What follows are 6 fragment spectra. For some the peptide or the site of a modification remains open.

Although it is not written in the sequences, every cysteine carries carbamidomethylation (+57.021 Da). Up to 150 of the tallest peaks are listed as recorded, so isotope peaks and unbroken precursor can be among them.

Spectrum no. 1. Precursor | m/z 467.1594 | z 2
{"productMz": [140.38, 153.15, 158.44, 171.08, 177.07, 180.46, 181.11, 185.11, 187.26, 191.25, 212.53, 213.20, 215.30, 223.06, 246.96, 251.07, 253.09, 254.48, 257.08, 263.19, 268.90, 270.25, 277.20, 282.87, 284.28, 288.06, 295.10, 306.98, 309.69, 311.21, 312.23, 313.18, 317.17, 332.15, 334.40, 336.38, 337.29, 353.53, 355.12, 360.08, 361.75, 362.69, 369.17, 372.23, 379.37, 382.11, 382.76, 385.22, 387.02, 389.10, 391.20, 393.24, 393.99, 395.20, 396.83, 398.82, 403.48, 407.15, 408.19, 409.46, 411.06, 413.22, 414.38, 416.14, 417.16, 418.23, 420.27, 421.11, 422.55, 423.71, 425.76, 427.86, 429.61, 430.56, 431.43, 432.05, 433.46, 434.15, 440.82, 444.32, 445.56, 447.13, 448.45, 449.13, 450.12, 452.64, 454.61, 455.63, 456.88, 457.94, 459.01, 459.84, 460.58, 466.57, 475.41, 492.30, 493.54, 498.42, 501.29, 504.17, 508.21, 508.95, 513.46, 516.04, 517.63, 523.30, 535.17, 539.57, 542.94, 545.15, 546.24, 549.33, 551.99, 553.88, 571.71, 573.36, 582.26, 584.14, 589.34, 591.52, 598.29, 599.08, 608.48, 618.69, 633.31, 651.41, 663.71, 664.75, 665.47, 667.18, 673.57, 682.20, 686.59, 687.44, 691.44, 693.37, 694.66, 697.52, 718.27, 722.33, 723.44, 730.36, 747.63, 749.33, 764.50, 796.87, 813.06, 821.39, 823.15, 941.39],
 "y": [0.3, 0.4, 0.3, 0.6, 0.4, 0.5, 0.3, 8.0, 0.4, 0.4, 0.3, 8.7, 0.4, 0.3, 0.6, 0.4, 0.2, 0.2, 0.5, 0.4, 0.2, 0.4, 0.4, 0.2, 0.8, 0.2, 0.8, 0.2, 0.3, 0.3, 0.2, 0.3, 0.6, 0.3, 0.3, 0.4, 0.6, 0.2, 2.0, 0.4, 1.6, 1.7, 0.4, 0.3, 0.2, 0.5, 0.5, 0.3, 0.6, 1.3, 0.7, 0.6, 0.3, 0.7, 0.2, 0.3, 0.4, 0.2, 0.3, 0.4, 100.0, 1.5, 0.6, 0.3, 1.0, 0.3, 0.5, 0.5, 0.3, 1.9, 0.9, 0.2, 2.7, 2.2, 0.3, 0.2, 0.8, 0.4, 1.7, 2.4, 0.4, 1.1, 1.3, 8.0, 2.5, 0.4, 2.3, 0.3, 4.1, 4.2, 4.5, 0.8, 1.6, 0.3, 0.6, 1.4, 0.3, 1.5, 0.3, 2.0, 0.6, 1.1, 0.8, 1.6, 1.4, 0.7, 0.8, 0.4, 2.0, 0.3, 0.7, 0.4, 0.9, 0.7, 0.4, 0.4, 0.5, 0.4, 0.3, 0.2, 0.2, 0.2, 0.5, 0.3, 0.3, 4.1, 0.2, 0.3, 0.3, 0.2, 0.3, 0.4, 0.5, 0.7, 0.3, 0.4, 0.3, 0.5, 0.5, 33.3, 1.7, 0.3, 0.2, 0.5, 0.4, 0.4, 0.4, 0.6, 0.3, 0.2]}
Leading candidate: no reliable match

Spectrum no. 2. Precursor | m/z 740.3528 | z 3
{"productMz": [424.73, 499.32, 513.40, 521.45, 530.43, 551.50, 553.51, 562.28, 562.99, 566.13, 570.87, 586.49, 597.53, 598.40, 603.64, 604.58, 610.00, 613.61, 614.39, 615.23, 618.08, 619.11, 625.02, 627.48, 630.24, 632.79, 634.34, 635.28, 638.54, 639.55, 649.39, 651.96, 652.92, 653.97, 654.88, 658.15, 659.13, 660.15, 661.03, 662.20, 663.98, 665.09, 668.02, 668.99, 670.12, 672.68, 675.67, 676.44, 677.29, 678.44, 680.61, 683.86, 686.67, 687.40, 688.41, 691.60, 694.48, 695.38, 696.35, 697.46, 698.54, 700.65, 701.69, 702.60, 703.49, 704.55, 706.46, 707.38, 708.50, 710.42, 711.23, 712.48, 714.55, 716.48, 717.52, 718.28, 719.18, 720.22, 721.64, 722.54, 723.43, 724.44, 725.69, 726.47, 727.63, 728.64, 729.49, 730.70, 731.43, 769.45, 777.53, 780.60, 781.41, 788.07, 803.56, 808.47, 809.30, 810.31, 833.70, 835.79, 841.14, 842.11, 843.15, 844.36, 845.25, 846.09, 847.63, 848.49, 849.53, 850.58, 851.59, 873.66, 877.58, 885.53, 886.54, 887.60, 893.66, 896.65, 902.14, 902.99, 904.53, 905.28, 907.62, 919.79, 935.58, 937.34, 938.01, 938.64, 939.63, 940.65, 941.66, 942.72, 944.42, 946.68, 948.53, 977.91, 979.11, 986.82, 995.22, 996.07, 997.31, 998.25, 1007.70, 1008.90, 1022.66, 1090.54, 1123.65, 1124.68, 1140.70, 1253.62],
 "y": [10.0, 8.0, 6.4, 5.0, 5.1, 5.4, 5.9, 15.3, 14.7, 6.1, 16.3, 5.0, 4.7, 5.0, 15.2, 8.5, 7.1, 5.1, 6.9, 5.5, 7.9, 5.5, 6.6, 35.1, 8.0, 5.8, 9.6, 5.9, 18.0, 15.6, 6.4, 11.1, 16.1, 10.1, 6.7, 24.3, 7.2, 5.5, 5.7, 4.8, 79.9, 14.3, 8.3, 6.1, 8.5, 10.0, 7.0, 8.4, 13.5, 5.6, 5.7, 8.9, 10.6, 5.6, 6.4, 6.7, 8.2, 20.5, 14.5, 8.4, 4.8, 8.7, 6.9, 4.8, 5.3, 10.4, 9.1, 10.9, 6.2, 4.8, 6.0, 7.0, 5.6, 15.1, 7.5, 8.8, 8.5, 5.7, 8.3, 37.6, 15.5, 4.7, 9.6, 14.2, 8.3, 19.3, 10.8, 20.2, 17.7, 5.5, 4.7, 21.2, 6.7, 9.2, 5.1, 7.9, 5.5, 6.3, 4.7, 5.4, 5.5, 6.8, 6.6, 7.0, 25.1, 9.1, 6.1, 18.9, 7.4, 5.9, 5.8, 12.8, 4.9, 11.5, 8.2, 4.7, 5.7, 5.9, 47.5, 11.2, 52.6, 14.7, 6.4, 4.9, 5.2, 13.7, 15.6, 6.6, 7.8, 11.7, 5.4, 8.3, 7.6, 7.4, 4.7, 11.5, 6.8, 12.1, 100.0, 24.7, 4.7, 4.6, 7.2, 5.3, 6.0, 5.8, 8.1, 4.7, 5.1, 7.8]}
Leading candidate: TEWNEQRPGSWPHYYLR (0.75)
Labelled peaks: 614.39 -> y4; 848.49 -> y6; 638.54 -> y10 2+; 716.48 -> y11 2+; 780.60 -> y12 2+; 845.25 -> y13 2+; 902.14 -> y14 2+; 995.22 -> y15 2+; 663.98 -> y15 3+; 944.42 -> b7; 849.53 -> y6 isotope

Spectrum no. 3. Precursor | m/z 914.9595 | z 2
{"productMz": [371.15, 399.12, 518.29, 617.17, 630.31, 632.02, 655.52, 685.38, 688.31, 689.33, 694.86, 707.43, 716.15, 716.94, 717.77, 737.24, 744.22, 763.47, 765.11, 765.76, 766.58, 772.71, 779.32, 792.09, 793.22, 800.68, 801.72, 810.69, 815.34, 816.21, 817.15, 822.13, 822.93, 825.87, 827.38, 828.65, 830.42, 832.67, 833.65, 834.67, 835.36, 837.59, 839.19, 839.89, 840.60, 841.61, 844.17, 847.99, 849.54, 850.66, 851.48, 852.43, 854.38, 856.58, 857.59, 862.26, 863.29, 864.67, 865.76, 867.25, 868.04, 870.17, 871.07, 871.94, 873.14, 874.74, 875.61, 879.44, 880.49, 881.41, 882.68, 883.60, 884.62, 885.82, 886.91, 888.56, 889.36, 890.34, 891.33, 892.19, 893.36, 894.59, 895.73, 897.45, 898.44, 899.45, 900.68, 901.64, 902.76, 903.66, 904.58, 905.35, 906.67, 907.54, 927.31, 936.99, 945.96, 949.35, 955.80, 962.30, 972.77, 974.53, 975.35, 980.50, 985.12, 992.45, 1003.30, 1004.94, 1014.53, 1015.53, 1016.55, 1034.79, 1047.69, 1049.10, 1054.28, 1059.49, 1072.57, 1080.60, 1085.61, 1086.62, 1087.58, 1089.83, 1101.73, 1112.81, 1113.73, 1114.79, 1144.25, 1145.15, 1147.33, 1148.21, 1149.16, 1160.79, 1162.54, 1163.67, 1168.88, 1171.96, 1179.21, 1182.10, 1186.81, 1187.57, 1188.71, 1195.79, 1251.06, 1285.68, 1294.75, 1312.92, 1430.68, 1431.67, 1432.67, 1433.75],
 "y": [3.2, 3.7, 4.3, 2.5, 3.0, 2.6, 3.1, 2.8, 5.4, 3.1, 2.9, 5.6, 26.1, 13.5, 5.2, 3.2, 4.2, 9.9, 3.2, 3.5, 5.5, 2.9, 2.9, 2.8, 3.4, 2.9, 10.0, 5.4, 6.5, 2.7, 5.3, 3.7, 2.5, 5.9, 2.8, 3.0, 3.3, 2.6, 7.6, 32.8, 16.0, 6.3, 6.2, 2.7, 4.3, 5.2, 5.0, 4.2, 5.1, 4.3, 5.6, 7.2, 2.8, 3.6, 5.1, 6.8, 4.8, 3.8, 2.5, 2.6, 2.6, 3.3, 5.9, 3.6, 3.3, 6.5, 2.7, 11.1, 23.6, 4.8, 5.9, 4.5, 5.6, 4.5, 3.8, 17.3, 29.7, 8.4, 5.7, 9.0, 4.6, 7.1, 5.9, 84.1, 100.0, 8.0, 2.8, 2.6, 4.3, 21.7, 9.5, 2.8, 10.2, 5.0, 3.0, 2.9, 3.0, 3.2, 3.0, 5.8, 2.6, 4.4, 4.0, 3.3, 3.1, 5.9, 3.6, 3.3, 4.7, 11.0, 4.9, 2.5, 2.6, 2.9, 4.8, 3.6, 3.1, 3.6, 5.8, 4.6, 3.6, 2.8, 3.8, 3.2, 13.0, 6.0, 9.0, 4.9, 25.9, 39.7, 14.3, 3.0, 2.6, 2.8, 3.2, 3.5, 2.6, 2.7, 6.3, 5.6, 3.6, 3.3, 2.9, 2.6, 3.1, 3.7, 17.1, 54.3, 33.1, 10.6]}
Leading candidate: EVGLPFTAYYAVDEVR (0.60)
Labelled peaks: 518.29 -> y4; 688.31 -> y6; 851.48 -> y7; 1014.53 -> y8; 1085.61 -> y9; 1430.68 -> y12; 716.15 -> y12 2+; 815.34 -> b8; 763.47 -> y13-H2O 2+; 689.33 -> y6 isotope; 816.21 -> b8 isotope; 1086.62 -> y9 isotope

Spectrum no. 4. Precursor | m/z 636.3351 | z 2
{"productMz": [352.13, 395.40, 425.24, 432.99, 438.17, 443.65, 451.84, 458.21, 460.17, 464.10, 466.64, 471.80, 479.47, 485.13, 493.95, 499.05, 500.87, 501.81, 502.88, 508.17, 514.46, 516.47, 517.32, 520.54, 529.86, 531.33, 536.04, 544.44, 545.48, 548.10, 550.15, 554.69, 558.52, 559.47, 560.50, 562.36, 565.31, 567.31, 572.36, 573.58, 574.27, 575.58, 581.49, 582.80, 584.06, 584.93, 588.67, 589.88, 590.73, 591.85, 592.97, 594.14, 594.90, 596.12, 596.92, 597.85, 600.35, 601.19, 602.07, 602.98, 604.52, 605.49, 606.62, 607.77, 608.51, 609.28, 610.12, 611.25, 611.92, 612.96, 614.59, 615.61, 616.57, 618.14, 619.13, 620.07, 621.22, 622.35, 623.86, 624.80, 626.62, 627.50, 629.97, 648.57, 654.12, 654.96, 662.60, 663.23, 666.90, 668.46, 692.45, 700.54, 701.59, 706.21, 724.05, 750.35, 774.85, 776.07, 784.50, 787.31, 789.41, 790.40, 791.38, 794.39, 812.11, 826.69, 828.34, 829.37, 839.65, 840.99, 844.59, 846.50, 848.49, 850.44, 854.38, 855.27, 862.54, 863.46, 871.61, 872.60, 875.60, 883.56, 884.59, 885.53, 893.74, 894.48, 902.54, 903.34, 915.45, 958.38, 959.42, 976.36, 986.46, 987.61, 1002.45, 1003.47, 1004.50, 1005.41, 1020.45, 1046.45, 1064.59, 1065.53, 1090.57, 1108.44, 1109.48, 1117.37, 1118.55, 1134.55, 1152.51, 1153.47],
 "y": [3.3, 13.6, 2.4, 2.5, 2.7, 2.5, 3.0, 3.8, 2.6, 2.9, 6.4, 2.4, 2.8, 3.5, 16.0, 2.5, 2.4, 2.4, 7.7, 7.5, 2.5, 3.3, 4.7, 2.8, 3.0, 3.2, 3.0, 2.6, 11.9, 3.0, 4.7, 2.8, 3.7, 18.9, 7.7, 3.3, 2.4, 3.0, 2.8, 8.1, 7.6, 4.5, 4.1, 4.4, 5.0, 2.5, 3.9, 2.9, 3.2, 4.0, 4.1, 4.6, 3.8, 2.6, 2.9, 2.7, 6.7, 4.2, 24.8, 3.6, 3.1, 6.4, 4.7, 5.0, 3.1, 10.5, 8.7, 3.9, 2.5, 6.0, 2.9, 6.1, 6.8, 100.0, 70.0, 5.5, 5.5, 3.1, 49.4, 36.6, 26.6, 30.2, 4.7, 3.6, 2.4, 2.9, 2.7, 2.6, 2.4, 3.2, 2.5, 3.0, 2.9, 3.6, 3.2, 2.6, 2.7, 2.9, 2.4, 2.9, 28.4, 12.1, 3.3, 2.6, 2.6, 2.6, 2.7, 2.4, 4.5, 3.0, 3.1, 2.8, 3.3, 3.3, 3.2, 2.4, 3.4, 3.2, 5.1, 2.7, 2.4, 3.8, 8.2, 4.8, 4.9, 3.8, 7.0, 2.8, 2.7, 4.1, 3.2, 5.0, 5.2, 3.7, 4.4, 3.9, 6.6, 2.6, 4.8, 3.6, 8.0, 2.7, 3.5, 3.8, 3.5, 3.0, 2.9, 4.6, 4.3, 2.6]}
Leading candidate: no confident match

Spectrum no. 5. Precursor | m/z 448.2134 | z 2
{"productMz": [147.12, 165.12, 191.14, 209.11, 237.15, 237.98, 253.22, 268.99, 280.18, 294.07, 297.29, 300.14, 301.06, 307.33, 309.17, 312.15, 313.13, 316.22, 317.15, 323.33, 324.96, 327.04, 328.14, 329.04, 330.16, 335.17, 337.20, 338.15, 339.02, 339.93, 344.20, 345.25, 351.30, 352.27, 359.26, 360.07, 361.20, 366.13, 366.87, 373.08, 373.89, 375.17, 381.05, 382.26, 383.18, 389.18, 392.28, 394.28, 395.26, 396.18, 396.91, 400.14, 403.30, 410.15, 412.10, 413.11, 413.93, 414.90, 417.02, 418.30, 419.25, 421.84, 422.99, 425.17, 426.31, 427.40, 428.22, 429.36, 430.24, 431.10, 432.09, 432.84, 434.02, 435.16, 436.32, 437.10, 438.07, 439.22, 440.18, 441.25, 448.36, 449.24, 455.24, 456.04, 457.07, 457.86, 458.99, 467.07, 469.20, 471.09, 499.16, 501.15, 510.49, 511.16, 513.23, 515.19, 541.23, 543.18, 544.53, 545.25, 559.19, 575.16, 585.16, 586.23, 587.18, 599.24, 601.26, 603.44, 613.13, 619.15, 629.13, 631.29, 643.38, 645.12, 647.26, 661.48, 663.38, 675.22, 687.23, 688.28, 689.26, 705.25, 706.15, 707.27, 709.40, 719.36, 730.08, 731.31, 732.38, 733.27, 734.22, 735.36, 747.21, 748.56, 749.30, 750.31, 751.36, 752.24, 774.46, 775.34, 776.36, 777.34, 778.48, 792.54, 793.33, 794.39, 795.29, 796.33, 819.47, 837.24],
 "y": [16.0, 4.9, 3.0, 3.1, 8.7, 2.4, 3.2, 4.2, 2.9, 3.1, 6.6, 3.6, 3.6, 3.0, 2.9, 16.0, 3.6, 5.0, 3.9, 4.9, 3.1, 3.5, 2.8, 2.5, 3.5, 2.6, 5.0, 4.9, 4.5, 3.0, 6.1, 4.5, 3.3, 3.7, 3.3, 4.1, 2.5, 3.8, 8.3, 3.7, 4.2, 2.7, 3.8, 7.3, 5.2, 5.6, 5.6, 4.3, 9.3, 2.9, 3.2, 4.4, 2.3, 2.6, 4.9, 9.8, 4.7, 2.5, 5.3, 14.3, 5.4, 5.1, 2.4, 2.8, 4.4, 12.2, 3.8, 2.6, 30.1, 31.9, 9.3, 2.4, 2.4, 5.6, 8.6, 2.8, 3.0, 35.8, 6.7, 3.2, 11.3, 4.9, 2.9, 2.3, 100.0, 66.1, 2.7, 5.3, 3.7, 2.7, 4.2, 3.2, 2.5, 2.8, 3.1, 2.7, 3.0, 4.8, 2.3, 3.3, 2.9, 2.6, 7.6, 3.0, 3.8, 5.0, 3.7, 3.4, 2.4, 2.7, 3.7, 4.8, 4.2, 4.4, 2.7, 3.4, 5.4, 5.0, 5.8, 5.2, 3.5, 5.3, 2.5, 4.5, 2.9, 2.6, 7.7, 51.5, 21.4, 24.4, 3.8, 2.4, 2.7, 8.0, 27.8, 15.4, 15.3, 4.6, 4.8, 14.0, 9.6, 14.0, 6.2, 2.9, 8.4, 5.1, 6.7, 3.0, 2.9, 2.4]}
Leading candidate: no peptide assigned

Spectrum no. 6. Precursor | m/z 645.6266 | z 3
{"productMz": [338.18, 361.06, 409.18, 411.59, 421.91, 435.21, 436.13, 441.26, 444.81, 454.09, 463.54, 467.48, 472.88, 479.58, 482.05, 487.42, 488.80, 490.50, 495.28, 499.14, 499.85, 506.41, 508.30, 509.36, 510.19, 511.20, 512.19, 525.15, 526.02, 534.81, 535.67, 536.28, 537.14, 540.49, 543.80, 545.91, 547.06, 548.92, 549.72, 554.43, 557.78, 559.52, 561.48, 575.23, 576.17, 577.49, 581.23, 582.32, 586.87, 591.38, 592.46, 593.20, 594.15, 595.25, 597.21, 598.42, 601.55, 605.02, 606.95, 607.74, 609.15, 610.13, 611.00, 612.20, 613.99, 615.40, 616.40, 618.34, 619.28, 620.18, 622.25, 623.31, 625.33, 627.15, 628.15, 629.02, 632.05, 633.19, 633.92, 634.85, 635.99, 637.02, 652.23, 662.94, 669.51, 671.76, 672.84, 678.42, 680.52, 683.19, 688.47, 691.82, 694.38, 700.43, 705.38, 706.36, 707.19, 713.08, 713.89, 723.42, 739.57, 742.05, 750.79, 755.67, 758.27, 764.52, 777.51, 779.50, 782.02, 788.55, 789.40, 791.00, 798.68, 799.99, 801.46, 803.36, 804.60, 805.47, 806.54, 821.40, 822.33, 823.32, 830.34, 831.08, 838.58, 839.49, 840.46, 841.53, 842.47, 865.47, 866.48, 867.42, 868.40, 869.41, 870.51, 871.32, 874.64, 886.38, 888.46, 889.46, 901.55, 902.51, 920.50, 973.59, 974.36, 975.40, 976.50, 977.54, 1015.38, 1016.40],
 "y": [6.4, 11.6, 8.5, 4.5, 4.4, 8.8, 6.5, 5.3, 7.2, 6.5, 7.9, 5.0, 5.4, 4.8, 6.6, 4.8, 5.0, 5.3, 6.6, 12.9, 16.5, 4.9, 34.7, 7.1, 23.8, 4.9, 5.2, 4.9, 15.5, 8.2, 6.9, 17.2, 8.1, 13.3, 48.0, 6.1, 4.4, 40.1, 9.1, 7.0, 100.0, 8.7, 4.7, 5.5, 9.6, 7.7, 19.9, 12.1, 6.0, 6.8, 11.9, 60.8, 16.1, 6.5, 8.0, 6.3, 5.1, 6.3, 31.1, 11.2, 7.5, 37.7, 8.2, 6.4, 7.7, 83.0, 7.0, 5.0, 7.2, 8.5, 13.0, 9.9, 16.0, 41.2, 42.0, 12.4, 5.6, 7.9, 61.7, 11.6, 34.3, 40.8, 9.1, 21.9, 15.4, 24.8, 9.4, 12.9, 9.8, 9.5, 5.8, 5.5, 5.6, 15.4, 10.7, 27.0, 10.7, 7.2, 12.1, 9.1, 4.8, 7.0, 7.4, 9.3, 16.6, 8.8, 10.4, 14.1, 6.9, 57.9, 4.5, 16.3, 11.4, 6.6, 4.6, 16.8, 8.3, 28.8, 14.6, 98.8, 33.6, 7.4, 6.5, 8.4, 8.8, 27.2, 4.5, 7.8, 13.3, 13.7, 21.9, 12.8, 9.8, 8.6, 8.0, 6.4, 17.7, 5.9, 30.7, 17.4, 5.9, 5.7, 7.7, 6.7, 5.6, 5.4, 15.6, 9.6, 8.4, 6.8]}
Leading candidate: no peptide assigned

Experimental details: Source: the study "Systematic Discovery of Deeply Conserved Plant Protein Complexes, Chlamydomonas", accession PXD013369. The origin of the sample is Chlamydomonas reinhardtii. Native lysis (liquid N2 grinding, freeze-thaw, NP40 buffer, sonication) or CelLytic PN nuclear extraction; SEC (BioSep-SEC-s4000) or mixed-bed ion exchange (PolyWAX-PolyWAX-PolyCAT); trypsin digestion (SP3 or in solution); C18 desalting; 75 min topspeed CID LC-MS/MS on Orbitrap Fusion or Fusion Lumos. The peptides result from digestion with trypsin. Fragment tolerance: 0.5 m/z.